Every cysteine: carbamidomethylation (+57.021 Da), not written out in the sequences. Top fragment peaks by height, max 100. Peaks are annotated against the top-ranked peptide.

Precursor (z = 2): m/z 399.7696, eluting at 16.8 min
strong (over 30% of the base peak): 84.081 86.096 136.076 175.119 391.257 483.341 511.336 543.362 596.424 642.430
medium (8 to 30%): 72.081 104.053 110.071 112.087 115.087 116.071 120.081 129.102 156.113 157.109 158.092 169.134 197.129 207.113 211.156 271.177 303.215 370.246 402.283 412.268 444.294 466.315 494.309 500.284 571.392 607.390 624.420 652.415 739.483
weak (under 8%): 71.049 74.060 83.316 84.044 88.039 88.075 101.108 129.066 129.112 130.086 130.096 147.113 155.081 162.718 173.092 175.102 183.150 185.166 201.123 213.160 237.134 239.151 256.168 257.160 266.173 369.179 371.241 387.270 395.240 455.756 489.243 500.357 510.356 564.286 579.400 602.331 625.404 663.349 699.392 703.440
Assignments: y(1) = 175.119, precursor-NH3(2+) = 391.257, immonium L/I = 86.096, b(5) = 511.336, y(5) = 543.362, y(6) = 642.430, a(6) = 596.424, a(5) = 483.341, b(4) = 412.268, b(6) = 624.420, y(1)-NH3 = 158.092, immonium V = 72.081, immonium R-NH3 = 112.087, b(5)-NH3 = 494.309, y(2)-NH3 = 271.177, y(4) = 444.294, y(1)-H2O = 157.109, y(3)-NH3 = 370.246, b(6)-NH3 = 607.390, y(3) = 387.270, b(2)-NH3 = 239.151, y(6)-NH3 = 625.404, b(4)-NH3 = 395.240, int(VL-CO) = 185.166, b(5)(2+) = 256.168, int(VL) = 213.160, a(1) = 129.112
Suggested sequence: RVVGVLR
Confidence in the match: secure, 99%
Mods: none
Elemental formula: C35H67N13O8
Monoisotopic mass: 797.5236 Da
Share of listed intensity explained: 58%
Protein match: Small nuclear ribonucleoprotein G (TGME49_314790, A0A125YU70)
Organism: Toxoplasma gondii
Residues whose order the peaks leave open: none

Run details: Species sampled: Toxoplasma gondii ME49. Sample details: strain: ME49; extract: in-gel tryptic digest. Digestion was done with trypsin. These spectra were measured on Orbitrap Eclipse.